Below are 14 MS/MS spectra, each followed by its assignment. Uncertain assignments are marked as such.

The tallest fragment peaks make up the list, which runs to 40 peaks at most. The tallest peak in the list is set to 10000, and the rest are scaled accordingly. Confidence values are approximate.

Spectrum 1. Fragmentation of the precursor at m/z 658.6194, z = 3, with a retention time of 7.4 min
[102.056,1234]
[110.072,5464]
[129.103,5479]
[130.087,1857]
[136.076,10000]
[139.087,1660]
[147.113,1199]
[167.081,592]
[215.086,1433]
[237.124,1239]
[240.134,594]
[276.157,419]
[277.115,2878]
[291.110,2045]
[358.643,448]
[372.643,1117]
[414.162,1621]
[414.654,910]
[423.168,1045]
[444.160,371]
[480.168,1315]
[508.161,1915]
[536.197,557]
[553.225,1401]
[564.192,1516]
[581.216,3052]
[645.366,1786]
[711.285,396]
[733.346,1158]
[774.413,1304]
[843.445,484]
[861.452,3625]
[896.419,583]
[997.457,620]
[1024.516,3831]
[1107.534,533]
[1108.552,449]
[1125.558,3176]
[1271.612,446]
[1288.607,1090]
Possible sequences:
1. (+42.01)-MM(+15.99)NGGHYTYSENRVEK (confidence 55%)
2. (+42.01)-M(+15.99)MNGGHYTYSENRVEK (confidence 45%)
Neutral mass: 1972.836 Da
Explained peaks, assuming the first:
E immonium 102.056
H immonium 110.072
y1-H2O 129.103
y1-NH3 130.087
Y immonium 136.076
y1 147.113
y2 276.157
y5 645.366
y12-NH3^2 733.346
y6 774.413
y7-H2O 843.445
y7 861.452
y8 1024.516
y9-H2O 1107.534
y9 1125.558
y10-NH3 1271.612
y10 1288.607

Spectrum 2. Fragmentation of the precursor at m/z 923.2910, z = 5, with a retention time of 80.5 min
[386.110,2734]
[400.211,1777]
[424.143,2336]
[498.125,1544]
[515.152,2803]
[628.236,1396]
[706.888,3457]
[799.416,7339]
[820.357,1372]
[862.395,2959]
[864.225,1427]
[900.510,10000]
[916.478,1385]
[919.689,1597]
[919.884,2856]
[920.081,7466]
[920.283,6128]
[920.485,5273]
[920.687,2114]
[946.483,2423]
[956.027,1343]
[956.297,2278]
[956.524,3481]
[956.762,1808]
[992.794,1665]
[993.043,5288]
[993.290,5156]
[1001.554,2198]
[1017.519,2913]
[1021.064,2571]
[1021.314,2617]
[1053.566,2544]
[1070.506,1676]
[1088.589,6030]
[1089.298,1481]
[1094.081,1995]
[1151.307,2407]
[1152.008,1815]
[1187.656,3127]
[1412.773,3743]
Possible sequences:
1. QNC(+57.02)ELFEQLGEYKFQNALLVRYTKKVPQVSTPTLVEVSR (confidence 60%)
Neutral mass: 4611.419 Da
Explained peaks:
b3-NH3 386.110
b4-NH3 515.152
b5-NH3 628.236
y13^2 706.888
y8 900.510
precursor-H2O^5 919.689
precursor-NH3^5 919.884
precursor-NH3^5 13C 920.081
precursor-NH3^5 13C2 920.283
precursor-NH3^5 13C3 920.485
y9 1001.554
y10 1088.589
y11 1187.656
y13 1412.773

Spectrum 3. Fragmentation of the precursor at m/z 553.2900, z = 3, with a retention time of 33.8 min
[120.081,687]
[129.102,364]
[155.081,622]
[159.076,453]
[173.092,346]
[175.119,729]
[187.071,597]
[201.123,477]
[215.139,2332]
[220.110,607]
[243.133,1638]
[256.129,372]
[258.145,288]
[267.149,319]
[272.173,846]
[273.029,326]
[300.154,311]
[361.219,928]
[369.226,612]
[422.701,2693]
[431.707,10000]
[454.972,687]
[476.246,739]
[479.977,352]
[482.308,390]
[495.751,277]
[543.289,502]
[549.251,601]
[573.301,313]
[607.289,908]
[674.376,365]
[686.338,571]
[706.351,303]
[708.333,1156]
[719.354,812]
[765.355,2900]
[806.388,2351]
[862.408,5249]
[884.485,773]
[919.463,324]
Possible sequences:
1. (+42.01)-AILVDLEPGTMDSVR (confidence 90%)
Modifications: acetylation on the N-terminus; Chemical formula: C71H120N18O25S; Calculated monoisotopic mass: 1656.8393 Da; Precursor mass error: +5.4 ppm; Neutral mass: 1656.848 Da
Explained peaks:
internal PG 155.081
internal GT 159.076
y1 175.119
internal LE-CO 215.139
internal LE 243.133
internal PGT 256.129
y3 361.219
y8-H2O^2 422.701
y8^2 431.707
y4 476.246
y5 607.289
y6 708.333
y7 765.355
y8 862.408

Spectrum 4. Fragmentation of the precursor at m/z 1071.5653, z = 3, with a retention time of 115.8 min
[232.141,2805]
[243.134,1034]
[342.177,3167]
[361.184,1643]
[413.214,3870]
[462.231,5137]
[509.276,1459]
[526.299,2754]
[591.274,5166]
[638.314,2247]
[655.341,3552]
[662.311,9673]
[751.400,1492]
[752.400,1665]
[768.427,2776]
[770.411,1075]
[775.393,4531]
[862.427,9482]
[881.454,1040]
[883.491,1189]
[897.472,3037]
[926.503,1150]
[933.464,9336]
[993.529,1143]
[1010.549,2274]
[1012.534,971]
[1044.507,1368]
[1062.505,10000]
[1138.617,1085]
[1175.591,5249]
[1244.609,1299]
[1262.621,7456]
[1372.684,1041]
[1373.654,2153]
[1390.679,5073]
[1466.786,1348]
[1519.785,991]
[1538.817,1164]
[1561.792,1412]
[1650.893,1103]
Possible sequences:
1. N(+0.98)VQALEIELQSQLALK(+43.01)QSLEASLAETEGR (confidence 99%)
Modifications: deamidation on N1 and carbamylation on K16; Chemical formula: C136H230N38O51; Calculated monoisotopic mass: 3211.6572 Da; Precursor mass error: +5.2 ppm; Neutral mass: 3211.674 Da
Explained peaks:
y2 232.141
internal LE 243.134
y3 361.184
y4 462.231
b5-H2O 509.276
y5 591.274
b6-H2O 638.314
y6 662.311
b7-H2O 751.400
y7 775.393
y8 862.427
y9 933.464
b9-H2O 993.529
y10 1062.505
y11 1175.591
y12-H2O 1244.609
y12 1262.621
y13-NH3 1373.654
y13 1390.679
b28^2 1519.785
b14 1538.817
y14 1561.792

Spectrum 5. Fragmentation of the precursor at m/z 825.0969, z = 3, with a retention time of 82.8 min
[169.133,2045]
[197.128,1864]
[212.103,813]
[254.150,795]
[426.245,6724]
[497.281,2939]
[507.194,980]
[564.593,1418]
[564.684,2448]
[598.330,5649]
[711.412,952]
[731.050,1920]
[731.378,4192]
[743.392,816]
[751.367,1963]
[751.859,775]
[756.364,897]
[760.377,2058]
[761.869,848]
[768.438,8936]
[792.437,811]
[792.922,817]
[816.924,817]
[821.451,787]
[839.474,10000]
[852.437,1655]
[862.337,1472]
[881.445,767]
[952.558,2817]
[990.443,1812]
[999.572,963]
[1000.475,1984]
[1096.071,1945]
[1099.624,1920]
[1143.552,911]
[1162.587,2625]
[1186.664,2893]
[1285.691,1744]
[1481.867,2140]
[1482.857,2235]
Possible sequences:
1. (+42.01)-QHNSGPNSKPVVSFIAGLTAPPGR (confidence 85%)
Modifications: acetylation on the N-terminus; Chemical formula: C109H173N33O33; Calculated monoisotopic mass: 2472.2874 Da; Precursor mass error: -7.5 ppm; Neutral mass: 2472.269 Da
Explained peaks:
internal PV-CO 169.133
internal PV 197.128
internal PN 212.103
y4 426.245
y5 497.281
y6 598.330
y7 711.412
y8 768.438
y9 839.474
y10 952.558
y11 1099.624
y12 1186.664
y15 1481.867

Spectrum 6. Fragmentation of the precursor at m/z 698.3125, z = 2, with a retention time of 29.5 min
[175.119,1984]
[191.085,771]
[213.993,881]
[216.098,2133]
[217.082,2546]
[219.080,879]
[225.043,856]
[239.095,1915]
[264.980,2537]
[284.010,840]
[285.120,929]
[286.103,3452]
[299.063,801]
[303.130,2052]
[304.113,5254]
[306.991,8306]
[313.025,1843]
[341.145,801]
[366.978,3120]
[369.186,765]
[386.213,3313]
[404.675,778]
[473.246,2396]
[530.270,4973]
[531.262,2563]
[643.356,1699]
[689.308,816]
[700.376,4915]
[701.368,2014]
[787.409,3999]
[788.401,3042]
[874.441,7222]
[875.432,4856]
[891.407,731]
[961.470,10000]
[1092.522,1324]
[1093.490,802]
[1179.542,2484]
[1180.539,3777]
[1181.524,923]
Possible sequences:
1. TN(+0.98)SMSSSGLGSPNR (confidence 99%)
Modifications: deamidation on N2; Chemical formula: C53H90N18O24S; Calculated monoisotopic mass: 1394.6096 Da; Precursor mass error: +0.6 ppm; Neutral mass: 1394.610 Da
Explained peaks:
y1 175.119
internal SM-CO 191.085
b2 217.082
internal SM 219.080
b3-H2O 286.103
b3 304.113
y3-NH3 369.186
y3 386.213
y4 473.246
y5 530.270
y6 643.356
precursor-H2O^2 689.308
y7 700.376
y8 787.409
y9 874.441
y10 961.470
y11 1092.522
y12 1179.542

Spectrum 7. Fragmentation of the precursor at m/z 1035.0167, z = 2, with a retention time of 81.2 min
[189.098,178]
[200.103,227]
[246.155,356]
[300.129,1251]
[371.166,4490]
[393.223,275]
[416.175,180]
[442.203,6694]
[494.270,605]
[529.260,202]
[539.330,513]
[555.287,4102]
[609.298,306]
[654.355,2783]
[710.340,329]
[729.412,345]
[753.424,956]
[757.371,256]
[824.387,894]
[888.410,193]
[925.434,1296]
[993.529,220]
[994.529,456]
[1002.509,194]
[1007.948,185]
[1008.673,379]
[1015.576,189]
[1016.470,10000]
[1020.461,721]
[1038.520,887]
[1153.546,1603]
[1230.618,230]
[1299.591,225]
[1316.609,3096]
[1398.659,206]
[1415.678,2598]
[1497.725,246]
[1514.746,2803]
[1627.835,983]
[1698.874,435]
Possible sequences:
1. (+43.01)-GAQAAIVVYDITNTDTFAR (confidence 99%)
Modifications: carbamylation on the N-terminus; Chemical formula: C90H141N25O31; Calculated monoisotopic mass: 2068.0225 Da; Precursor mass error: -1.8 ppm; Neutral mass: 2068.019 Da
Explained peaks:
internal AQ 200.103
y2 246.155
b3 300.129
b4 371.166
y3 393.223
b5 442.203
y4 494.270
b6 555.287
y5 609.298
b7 654.355
y6 710.340
b8 753.424
y7 824.387
y8 925.434
y9 1038.520
y10 1153.546
y11-NH3 1299.591
y11 1316.609
y12-NH3 1398.659
y12 1415.678
y13-NH3 1497.725
y13 1514.746
y14 1627.835
y15 1698.874

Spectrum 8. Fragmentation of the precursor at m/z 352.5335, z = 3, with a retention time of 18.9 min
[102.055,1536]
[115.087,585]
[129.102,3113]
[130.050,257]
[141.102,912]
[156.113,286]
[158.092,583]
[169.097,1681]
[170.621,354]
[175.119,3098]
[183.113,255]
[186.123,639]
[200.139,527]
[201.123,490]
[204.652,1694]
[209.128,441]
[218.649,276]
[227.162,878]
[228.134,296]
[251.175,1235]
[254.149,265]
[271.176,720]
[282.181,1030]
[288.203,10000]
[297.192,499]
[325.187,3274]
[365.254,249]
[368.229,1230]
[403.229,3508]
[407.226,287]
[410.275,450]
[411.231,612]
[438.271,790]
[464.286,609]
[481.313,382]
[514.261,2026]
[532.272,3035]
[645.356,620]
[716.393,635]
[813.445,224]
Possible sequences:
1. (+43.01)-AKPALEDLR (confidence 99%)
Modifications: carbamylation on the N-terminus; Chemical formula: C45H78N14O15; Calculated monoisotopic mass: 1054.5771 Da; Precursor mass error: +1.5 ppm; Neutral mass: 1054.579 Da
Explained peaks:
E immonium 102.055
internal PA-CO 141.102
y1-NH3 158.092
internal PA 169.097
y1 175.119
b5-NH3^2 254.149
y2-NH3 271.176
internal PAL 282.181
y2 288.203
internal KPA 297.192
y3 403.229
y7^2 407.226
internal KPAL 410.275
b4 411.231
y4-H2O 514.261
y4 532.272
y5 645.356
y6 716.393
y7 813.445

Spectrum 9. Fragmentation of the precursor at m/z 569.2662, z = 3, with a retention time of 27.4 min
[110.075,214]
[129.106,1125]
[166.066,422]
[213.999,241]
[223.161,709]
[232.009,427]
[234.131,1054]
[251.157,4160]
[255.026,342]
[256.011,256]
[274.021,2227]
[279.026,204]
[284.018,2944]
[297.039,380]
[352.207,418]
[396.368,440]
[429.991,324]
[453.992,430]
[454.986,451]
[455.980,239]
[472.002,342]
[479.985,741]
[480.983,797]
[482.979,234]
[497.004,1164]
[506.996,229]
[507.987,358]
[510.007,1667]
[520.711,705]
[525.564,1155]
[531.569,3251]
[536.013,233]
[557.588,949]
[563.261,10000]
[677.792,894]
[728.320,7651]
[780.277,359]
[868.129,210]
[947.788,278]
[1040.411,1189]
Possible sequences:
1. IHTGEKPYGC(+57.02)AQC(+57.02)GK (confidence 55%)
2. IHTGEKPYAC(+57.02)GQC(+57.02)GK (confidence 30%)
Neutral mass: 1704.777 Da
Explained peaks, assuming the first:
y9^2 520.711
y14^3 531.569
y5 563.261
y12^2 677.792
y13^2 728.320
y9 1040.411

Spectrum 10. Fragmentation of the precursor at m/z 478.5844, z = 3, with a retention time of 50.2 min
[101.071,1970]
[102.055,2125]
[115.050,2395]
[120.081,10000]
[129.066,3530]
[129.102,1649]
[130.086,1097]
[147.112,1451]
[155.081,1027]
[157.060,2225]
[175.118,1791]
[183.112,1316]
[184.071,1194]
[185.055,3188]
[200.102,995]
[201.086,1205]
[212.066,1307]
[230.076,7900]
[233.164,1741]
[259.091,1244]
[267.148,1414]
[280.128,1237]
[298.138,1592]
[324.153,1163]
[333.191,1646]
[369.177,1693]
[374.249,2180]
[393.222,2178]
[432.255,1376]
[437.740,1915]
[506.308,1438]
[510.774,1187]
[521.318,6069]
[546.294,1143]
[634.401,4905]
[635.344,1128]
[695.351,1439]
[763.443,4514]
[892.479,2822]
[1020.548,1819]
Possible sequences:
1. NN(+0.98)LAGAEELFARK (confidence 60%)
2. N(+0.98)NLAGAEELFARK (confidence 35%)
Neutral mass: 1432.731 Da
Explained peaks, assuming the first:
internal AG-CO 101.071
E immonium 102.055
F immonium 120.081
internal AG 129.066
y1-H2O 129.102
y1-NH3 130.086
y1 147.112
internal AGA 200.102
internal AE 201.086
b2-H2O 212.066
b2 230.076
internal EE 259.091
y3 374.249
y7-H2O^2 437.740
y9^2 510.774
y4 521.318
y10^2 546.294
y5 634.401
y6 763.443
y7 892.479
y9 1020.548

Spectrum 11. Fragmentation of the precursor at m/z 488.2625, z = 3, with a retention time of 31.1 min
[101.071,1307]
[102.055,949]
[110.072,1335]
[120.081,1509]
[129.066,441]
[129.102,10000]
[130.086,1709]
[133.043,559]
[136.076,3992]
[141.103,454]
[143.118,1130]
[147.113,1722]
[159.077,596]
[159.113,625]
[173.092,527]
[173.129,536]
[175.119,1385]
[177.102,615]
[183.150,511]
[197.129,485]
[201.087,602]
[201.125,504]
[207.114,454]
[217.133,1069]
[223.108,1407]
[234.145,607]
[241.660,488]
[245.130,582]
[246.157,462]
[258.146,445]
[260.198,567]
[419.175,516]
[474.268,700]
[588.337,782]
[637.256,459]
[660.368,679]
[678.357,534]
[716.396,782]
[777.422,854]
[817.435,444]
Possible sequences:
1. (+43.01)-VKPFMTGAAEQIK (confidence 90%)
Modifications: carbamylation on the N-terminus; Chemical formula: C65H107N17O19S; Calculated monoisotopic mass: 1461.7650 Da; Precursor mass error: +0.5 ppm; Neutral mass: 1461.766 Da
Explained peaks:
Q immonium 101.071
E immonium 102.055
F immonium 120.081
y1-H2O 129.102
y1-NH3 130.086
y1 147.113
y2 260.198
y5 588.337
y7 716.396

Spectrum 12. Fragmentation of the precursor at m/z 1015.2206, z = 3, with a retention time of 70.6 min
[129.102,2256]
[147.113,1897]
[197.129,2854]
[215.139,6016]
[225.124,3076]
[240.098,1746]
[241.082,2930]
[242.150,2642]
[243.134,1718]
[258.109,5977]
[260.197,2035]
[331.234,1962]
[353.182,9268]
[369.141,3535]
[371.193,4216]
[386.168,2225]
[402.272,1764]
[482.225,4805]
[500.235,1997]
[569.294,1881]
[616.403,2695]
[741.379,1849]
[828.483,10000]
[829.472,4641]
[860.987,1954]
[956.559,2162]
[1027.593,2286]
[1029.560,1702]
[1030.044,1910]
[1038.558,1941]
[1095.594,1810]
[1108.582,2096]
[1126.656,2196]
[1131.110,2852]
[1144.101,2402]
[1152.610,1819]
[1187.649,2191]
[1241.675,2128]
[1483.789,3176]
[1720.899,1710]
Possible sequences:
1. ELQEQLARQ(+0.98)QVHVELDVAKPDLTAALK (confidence 40%)
2. ELQEQLARQQ(+0.98)VHVELDVAKPDLTAALK (confidence 40%)
3. ELQEQ(+0.98)LARQQVHVELDVAKPDLTAALK (confidence 5%)
Neutral mass: 3042.640 Da
Explained peaks, assuming the first:
y1-H2O 129.102
y1 147.113
a2 215.139
b2-H2O 225.124
internal QE-H2O 240.098
internal LQ 242.150
b2 243.134
internal QE 258.109
y2 260.197
y3 331.234
b3-H2O 353.182
b3 371.193
internal QEQ 386.168
y4 402.272
b4-H2O 482.225
b4 500.235
internal PDLTAA 569.294
y6 616.403
b6 741.379
y8 828.483
y19-H2O^2 1029.560
b19^2 1108.582

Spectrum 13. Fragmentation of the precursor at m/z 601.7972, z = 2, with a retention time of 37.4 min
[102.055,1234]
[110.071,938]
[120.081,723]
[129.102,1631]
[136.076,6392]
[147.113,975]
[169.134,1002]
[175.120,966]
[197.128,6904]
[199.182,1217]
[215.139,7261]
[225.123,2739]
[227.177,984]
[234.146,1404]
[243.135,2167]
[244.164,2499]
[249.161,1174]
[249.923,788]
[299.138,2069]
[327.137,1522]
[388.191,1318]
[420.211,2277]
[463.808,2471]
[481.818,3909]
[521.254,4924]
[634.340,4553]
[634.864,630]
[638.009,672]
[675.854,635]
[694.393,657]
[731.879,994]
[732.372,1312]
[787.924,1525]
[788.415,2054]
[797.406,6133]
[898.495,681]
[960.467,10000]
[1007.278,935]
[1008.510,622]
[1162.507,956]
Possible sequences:
1. (+42.01)-SIYYITGESK (confidence 99%)
Modifications: acetylation on the N-terminus; Chemical formula: C55H83N11O19; Calculated monoisotopic mass: 1201.5867 Da; Precursor mass error: -5.7 ppm; Neutral mass: 1201.580 Da
Explained peaks:
a1 102.055
y1-H2O 129.102
Y immonium 136.076
y1 147.113
a2 215.139
b2-H2O 225.123
y2 234.146
b2 243.135
internal YY-CO 299.138
internal YY 327.137
b3-H2O 388.191
y4 420.211
y5 521.254
y6 634.340
y7 797.406
y8 960.467

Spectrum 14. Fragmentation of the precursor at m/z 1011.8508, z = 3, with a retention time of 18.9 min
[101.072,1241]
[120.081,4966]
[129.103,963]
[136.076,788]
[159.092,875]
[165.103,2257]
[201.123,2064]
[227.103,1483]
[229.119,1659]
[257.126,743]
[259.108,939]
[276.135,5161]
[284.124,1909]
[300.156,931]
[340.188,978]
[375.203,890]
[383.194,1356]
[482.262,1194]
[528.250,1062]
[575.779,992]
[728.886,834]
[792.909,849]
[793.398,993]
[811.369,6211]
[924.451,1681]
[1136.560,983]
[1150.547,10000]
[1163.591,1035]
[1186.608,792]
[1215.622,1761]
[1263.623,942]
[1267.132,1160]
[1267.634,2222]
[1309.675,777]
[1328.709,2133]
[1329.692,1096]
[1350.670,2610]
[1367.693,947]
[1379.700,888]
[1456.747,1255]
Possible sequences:
1. FQVDNNN(+0.98)RLLLQQVSLPELPGEYSMK (confidence 35%)
2. FQVDN(+0.98)NNRLLLQQVSLPELPGEYSMK (confidence 30%)
3. FQVDNN(+0.98)NRLLLQQVSLPELPGEYSMK (confidence 25%)
Neutral mass: 3032.531 Da
Explained peaks, assuming the first:
Q immonium 101.072
F immonium 120.081
y1-H2O 129.103
Y immonium 136.076
internal SL 201.123
internal PE 227.103
internal QQ 257.126
b2-NH3 259.108
b2 276.135
internal PGE 284.124
internal LPE 340.188
b3 375.203
y4 528.250
y10^2 575.779
b12^2 728.886
b13^2 792.909
y7 811.369
y8 924.451
y10 1150.547
b10 1215.622
y11 1263.623
b11 1328.709
y12 1350.670
y24^2 1379.700
b12 1456.747

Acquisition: The analysed material came from Homo sapiens. Protein cleavage by trypsin. Fragmentation = HCD.